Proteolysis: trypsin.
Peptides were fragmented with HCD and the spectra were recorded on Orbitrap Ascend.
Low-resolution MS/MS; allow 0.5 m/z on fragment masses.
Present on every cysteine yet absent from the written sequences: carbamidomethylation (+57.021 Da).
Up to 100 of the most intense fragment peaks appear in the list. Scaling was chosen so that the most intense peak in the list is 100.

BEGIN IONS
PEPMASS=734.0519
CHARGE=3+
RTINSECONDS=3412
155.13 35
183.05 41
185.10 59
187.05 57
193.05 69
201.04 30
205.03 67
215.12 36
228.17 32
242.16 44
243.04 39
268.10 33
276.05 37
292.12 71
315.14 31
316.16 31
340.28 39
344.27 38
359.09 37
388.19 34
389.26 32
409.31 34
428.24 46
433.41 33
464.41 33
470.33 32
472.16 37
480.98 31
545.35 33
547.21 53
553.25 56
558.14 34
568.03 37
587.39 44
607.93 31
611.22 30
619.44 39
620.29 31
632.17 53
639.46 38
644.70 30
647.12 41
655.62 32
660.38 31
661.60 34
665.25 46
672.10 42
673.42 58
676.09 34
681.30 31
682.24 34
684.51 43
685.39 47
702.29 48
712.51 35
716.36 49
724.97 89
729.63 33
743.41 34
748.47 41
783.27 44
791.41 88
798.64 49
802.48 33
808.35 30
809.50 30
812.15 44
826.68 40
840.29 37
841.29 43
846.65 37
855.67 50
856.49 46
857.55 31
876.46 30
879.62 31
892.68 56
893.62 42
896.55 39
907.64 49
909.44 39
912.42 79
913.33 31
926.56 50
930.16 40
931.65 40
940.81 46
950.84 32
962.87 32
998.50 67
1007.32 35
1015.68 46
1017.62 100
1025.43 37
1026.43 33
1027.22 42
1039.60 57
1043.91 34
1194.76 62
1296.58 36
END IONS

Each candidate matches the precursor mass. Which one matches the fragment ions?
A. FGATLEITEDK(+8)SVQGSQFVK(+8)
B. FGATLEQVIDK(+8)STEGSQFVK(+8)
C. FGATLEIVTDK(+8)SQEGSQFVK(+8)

Candidate C: FGATLEIVTDK(+8)SQEGSQFVK(+8). b and y ions that find a matching peak: 13 for A, 14 for B and 16 for C.

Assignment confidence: very high
Interpreted peaks:
ion	m/z
y1+	155.13
y3++	201.04
b2+	205.03
b3+	276.05
b6+	619.44
y6+	673.42
y12++ or y19+++	685.39
y14++	791.41
y7+	802.48
y18++	998.50
y9+	1017.62
y19++	1027.22